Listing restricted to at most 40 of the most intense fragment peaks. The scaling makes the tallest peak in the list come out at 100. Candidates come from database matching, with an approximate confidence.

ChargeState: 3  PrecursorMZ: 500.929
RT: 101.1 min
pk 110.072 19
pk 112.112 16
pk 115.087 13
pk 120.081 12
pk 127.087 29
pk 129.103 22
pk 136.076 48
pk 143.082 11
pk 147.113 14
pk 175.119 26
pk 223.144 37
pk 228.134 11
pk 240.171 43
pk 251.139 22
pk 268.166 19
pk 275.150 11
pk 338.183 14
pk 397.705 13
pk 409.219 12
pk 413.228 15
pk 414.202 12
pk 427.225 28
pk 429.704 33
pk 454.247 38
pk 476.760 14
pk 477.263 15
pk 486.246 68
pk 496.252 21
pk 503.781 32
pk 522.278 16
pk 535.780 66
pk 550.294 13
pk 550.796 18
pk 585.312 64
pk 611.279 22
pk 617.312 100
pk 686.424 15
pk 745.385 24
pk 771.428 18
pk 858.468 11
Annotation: 175.119 -> y1, 275.150 -> y4 2+, 429.704 -> y7 2+, 486.246 -> y8 2+, 535.780 -> y9 2+, 617.312 -> y10 2+, 268.166 -> b2, 397.705 -> y7-CH4SO 2+, 454.247 -> y8-CH4SO 2+, 503.781 -> y9-CH4SO 2+, 585.312 -> y10-CH4SO 2+, 251.139 -> b2-NH3, 414.202 -> b3-NH3, 127.087 -> a1, 240.171 -> a2, 110.072 -> imm(H), 136.076 -> imm(Y)
Rank 1: (+26)-QLYVLGHDAM(ox)RR
Est. probability: 60%
Runners-up: n/a
Observed mass: 1499.765 Da

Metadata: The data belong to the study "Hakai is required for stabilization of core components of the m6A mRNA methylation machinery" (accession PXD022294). The sample analysed here came from Drosophila melanogaster. Recorded for this sample: strain: S2R+; material: cells; genotype: control knockdown (lacZ dsRNA). Digestion was done with trypsin. Spectra from Q Exactive Plus, fragmentation method HCD.